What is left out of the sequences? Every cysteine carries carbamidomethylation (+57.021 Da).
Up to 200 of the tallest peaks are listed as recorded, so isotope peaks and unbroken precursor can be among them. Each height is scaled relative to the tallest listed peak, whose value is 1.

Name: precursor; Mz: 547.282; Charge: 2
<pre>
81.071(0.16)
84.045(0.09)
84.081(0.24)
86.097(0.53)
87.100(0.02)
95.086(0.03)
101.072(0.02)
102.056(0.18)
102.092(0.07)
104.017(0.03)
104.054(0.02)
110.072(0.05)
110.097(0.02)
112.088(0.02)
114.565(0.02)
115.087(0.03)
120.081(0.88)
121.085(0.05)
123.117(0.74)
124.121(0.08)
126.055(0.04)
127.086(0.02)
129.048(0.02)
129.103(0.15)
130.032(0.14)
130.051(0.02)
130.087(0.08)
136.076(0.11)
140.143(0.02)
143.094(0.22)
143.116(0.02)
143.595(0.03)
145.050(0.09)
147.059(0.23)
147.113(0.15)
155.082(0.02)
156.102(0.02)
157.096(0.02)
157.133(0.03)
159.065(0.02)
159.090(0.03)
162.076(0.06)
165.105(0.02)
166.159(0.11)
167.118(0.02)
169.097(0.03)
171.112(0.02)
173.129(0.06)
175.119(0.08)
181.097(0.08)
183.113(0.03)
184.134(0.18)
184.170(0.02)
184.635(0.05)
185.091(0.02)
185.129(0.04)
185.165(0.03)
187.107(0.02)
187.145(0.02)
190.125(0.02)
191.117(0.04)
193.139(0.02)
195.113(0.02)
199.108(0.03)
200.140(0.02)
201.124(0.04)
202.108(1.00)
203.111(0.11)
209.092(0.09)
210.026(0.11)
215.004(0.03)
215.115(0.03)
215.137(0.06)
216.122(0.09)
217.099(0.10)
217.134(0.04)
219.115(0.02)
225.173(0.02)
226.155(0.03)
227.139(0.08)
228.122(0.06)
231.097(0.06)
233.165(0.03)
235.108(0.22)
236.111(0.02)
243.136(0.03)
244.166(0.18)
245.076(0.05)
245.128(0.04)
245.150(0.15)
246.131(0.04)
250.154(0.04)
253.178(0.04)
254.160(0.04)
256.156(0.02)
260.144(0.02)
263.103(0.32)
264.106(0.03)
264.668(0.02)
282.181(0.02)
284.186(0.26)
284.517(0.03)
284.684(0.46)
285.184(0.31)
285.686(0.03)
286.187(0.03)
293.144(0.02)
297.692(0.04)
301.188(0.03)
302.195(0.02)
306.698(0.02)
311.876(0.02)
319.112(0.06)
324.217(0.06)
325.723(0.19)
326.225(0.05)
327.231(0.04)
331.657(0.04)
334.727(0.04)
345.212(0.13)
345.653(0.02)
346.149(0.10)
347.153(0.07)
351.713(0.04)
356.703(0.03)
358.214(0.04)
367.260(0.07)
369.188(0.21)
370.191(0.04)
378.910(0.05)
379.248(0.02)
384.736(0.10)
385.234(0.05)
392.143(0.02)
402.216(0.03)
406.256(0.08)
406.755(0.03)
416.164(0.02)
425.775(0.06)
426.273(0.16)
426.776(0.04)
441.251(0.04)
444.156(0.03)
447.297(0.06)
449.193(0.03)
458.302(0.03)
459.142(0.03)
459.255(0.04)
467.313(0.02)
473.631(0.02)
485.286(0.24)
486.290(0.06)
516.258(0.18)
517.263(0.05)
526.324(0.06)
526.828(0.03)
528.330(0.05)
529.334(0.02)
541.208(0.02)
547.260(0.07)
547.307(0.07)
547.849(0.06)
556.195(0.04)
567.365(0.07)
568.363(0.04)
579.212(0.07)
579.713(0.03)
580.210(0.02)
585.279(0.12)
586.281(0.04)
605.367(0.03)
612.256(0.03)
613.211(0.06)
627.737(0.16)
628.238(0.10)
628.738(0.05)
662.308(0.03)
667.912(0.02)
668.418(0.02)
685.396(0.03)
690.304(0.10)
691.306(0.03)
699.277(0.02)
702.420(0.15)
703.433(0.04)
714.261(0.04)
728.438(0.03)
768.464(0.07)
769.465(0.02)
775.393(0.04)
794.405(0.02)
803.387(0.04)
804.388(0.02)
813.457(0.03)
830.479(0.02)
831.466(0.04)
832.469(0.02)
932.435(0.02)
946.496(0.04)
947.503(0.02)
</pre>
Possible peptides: {"FDEPFITPK": "near certain, 99%"}
Share of listed intensity explained: 26% | Protein: Cellulose synthase (UDP-forming), family GT2 (Esi_0004_0105, D8LMC3) | Residues: 1012-1020 | Observed mass: 1092.549 Da | Specificity: one end was not made by the enzyme
Ions assigned: [(147.113, "y1"), (244.166, "y2"), (345.212, "y3"), (458.302, "y4"), (605.367, "y5"), (702.420, "y6"), (351.713, "y6^2+"), (831.466, "y7"), (946.496, "y8"), (263.103, "b2"), (392.143, "b3"), (129.103, "y1-18"), (130.087, "y1-17"), (226.155, "y2-18"), (227.139, "y2-17"), (685.396, "y6-17"), (813.457, "y7-18"), (235.108, "a2"), (358.214, "int(PFI)"), (84.045, "immonium E-18"), (84.081, "immonium K-17"), (86.097, "immonium L/I"), (102.056, "immonium E"), (120.081, "immonium F"), (87.100, "immonium L/I isotope"), (121.085, "immonium F isotope"), (236.111, "a2 isotope"), (264.106, "b2 isotope"), (832.469, "y7 isotope"), (947.503, "y8 isotope")]

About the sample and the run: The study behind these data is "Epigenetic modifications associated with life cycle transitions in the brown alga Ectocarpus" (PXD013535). Sample species: Ectocarpus siliculosus. Conditions of this sample: strain: Ec32; material: histones from isolated nuclei; extract: acid-extracted histones, SDS-PAGE gel band, protease digest. Peptides were generated by digestion with trypsin. Setup: Q Exactive HF-X, HCD.